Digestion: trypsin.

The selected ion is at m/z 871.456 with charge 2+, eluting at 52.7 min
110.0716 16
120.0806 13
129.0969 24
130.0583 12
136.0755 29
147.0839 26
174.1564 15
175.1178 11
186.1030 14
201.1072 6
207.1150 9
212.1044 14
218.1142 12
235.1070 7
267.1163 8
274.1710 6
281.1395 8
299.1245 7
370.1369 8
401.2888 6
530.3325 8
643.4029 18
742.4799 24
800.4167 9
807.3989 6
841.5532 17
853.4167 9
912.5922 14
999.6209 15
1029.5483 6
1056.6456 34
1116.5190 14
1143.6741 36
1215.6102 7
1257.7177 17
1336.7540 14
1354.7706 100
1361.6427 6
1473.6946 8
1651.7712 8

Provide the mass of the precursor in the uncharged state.
1740.897 Da, from (m/z − 1.00728) × 2.

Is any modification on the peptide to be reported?
No, there is none to report.

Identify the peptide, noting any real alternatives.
{"GGASDPNSGSAVVLEIIR": 0.99}

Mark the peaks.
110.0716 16 ?
120.0806 13 ?
129.0969 24 ?
130.0583 12 ?
136.0755 29 ?
147.0839 26 ?
174.1564 15 ?
175.1178 11 y1
186.1030 14 ?
201.1072 6 ?
207.1150 9 ?
212.1044 14 internal PN
218.1142 12 ?
235.1070 7 ?
267.1163 8 ?
274.1710 6 ?
281.1395 8 ?
299.1245 7 ?
370.1369 8 b5-18
401.2888 6 y3
530.3325 8 y4
643.4029 18 y5
742.4799 24 y6
800.4167 9 ?
807.3989 6 ?
841.5532 17 y7
853.4167 9 ?
912.5922 14 y8
999.6209 15 y9
1029.5483 6 ?
1056.6456 34 y10
1116.5190 14 ?
1143.6741 36 y11
1215.6102 7 ?
1257.7177 17 y12
1336.7540 14 y13-18
1354.7706 100 y13
1361.6427 6 ?
1473.6946 8 ?
1651.7712 8 ?